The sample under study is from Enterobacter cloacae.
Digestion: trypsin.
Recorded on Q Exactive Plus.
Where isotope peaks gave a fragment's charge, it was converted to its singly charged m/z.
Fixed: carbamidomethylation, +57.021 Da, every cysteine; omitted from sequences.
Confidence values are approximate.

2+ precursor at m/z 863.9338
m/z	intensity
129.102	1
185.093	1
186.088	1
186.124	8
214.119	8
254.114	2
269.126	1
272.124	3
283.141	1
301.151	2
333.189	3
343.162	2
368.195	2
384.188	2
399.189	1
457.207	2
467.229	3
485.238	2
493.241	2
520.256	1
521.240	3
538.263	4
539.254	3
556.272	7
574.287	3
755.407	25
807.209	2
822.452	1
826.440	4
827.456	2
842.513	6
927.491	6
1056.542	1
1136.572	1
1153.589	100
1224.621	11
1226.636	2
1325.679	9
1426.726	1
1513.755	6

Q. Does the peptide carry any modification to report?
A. None.

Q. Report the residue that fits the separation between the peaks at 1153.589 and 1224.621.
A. It works out to 71.032, which fits alanine (A) (residue mass 71.037).

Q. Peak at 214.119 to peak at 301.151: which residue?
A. A residue mass of 87.032, that of serine (S), matches the observed gap of 87.032.

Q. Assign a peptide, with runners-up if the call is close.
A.
1. NVSTTAPETAPPVEGTR (0.99)

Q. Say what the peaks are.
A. a2+ (186.12); b2+ (214.12); b3-H2O+ (283.14); b3+ (301.15); y3+ (333.19); b4-H2O+ (384.19); internal-TAPE (399.19); b5-H2O+ (485.24); y10-NH3++ (520.26); b6-H2O+ (556.27); b6+ (574.29); y7+ (755.41); y8+ (826.44); y9+ (927.49); y10+ (1056.54); y11-NH3+ (1136.57); y11+ (1153.59); y12+ (1224.62); y13+ (1325.68); y14+ (1426.73); y15+ (1513.76)

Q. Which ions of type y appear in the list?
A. y3, y7, y8, y9, y10, y11, y12, y13, y14 and y15.

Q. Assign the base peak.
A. Peak m/z 1153.589 -> y11+: the last 11 residues (PETAPPVEGTR), charge 1+.

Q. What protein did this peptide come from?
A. Uncharacterized protein (HWQ14_14685, A0A7H8UG53), residues 373 to 389.